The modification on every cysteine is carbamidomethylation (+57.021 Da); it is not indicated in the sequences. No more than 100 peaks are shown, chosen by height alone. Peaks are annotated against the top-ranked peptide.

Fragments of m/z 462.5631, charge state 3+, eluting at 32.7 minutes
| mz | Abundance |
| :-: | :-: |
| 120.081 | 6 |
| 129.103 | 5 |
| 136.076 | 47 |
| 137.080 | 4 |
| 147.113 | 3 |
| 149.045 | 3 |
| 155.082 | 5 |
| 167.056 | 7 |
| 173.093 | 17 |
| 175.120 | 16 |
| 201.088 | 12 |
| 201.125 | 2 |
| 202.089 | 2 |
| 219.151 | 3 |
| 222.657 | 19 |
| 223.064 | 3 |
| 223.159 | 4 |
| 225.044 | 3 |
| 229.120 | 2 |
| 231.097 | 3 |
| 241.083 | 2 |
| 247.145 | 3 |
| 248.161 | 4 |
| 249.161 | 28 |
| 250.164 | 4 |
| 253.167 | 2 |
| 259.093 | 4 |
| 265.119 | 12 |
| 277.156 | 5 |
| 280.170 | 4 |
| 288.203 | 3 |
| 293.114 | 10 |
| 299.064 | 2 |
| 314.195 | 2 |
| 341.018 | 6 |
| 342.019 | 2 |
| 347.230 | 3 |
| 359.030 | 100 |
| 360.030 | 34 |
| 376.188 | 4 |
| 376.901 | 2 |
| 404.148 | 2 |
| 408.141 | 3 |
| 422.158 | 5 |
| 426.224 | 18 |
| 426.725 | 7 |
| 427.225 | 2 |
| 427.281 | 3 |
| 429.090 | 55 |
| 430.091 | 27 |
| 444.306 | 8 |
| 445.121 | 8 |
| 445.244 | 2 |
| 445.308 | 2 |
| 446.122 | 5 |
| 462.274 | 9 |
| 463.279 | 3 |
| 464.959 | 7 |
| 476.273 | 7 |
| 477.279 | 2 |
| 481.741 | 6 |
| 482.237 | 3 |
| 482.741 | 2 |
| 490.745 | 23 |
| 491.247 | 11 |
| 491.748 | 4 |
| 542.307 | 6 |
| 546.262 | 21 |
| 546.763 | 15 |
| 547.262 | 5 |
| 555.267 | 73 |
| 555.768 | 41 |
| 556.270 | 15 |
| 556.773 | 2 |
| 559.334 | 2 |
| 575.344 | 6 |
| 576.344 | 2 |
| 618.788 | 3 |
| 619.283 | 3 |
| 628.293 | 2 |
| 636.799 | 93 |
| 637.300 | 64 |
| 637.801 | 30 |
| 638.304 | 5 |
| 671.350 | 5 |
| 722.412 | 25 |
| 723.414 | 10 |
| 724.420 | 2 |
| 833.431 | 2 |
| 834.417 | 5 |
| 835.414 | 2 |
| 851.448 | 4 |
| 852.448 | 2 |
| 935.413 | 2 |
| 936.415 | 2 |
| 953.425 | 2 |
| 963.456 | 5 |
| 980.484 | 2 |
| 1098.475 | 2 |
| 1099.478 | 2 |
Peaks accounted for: imm(Y) (136.076); imm(Y) 13C (137.080); y1 (175.120); internal DI-CO (201.125); y3^2 (222.657); y3^2 13C (223.159); internal DI (229.120); internal EE-CO (231.097); internal EE-H2O (241.083); a2 (249.161); a2 13C (250.164); internal EE (259.093); internal YE-CO (265.119); b2 (277.156); y4^2 (280.170); internal YE (293.114); y2-NH3 (314.195); internal YEE-H2O (404.148); internal YED (408.141); internal YEE (422.158); y6^2 (426.224); y6^2 13C (426.725); y6^2 13C2 (427.225); y3-NH3 (427.281); y3 (444.306); y3 13C (445.308); y7-H2O^2 (481.741); y7^2 (490.745); y7^2 13C (491.247); y7^2 13C2 (491.748); y4-NH3 (542.307); y8-H2O^2 (546.262); y8-H2O^2 13C (546.763); y8-H2O^2 13C2 (547.262); y8^2 (555.267); y8^2 13C (555.768); y8^2 13C2 (556.270); y8^2 13C3 (556.773); y4 (559.334); y9^2 (636.799); y9^2 13C (637.300); y9^2 13C2 (637.801); y9^2 13C3 (638.304); y5-NH3 (671.350); y6-H2O (833.431); y6-NH3 (834.417); y6-NH3 13C (835.414); y6 (851.448); y6 13C (852.448); y7-NH3 (963.456); y7 (980.484)
Proposed peptide: IYEEYEDIRR - very high
Molecular formula: C61H92N16O21 | Mass error: +3.7 ppm | Matched intensity: 61% | Bonds covered: 7 of 9 | Protein: Tyrosine-protein phosphatase non-receptor type 9 (PTPN9, P43378) | Protein positions: 303-312 | Organism: Homo sapiens | Neutral mass: 1384.667 Da

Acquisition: The sample originates from Homo sapiens. Peptides were fragmented with HCD.